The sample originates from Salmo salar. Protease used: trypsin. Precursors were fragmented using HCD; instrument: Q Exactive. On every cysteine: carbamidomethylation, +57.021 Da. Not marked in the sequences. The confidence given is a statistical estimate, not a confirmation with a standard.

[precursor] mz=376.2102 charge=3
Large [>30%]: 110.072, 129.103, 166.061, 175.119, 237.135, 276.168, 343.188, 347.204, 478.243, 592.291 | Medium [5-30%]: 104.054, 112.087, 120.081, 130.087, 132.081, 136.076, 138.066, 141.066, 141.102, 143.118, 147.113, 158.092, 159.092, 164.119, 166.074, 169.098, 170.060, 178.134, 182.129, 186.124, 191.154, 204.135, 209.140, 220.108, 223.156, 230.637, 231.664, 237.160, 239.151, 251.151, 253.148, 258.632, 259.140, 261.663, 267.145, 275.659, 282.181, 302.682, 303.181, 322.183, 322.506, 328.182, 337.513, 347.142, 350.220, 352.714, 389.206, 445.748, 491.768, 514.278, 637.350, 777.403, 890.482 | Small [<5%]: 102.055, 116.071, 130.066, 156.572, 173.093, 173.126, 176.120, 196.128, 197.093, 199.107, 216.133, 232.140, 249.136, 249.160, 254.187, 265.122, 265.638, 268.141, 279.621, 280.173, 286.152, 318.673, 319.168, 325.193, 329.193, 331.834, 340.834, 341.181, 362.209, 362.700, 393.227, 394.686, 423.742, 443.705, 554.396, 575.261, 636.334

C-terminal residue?
Arginine (R)

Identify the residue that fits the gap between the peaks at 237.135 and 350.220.
A difference of 113.085 is observed; it matches leucine or isoleucine (L/I), residue mass 113.084.

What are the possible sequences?
VHLMIAVMGR [85%]

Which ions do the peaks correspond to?
immonium M (104.054), immonium H (110.072), immonium R-NH3 (112.087), y1-NH3 (158.092), y1 (175.119), a2 (209.140), y2 (232.140), b2 (237.135), y5-NH3++ (258.632), y5++ (267.145), y9+++ (343.188), b3 (350.220), y7++ (389.206), y8++ (445.748), y9++ (514.278), y7 (777.403), y8 (890.482)